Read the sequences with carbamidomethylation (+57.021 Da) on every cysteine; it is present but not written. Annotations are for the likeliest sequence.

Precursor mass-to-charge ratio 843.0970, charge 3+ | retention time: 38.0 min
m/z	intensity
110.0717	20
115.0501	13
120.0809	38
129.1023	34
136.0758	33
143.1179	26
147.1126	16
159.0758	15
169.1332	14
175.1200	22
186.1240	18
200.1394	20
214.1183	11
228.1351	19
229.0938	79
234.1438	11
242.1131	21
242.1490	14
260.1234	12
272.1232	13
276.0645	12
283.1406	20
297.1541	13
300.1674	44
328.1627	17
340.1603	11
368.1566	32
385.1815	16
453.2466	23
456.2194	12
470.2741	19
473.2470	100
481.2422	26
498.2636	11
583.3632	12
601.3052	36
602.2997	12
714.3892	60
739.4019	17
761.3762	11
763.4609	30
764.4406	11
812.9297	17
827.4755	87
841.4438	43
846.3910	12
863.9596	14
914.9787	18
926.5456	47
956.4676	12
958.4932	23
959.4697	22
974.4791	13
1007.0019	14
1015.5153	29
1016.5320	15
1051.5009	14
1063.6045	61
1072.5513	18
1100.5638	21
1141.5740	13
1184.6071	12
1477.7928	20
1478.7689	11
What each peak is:
  175.1200 y1 +R
  473.2470 y4 +PNS
  601.3052 y5 +Q
  714.3892 y6 +L
  827.4755 y7 +I
  926.5456 y8 +V
  1063.6045 y9 +H
  1477.7928 y14
  739.4019 y14^2+
  812.9297 y15^2+ +F
  841.4438 y16^2+ +G
  914.9787 y17^2+ +F
  958.4932 y18^2+ +S
  1015.5153 y19^2+ +N
  1100.5638 y21^2+ +GI
  115.0501 b2 +GG
  229.0938 b3 +N
  328.1627 b4 +V
  385.1815 b5 +G
  498.2636 b6 +I
  456.2194 y4-17
  1007.0019 y19-17^2+
  368.1566 b5-17
  481.2422 b6-17
  300.1674 a4
  470.2741 a6
  186.1240 NV-28 internal
  200.1394 IN-28 internal
  214.1183 NV internal
  228.1351 IN internal
  242.1490 LQ internal
  340.1603 QPN internal
  453.2466 LQPN internal
  110.0717 immonium H
  120.0809 immonium F
Plausible peptides:
* GGNVGINSFGFGGSNVHVILQPNSR: 0.99
Chemical formula: C110H171N35O34
Error: -1.4 ppm
Share of listed intensity explained: 69%
Protein match: Fatty acid synthase (FASN, F7DDN1)
Protein positions: 463-487
Residues the ladder does not order: G12-V16, P22-S24

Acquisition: Sample species: Equus caballus. The sample: material: embryo (conceptus). Protease used: trypsin. Fragment spectra were generated by HCD and measured on Q Exactive HF.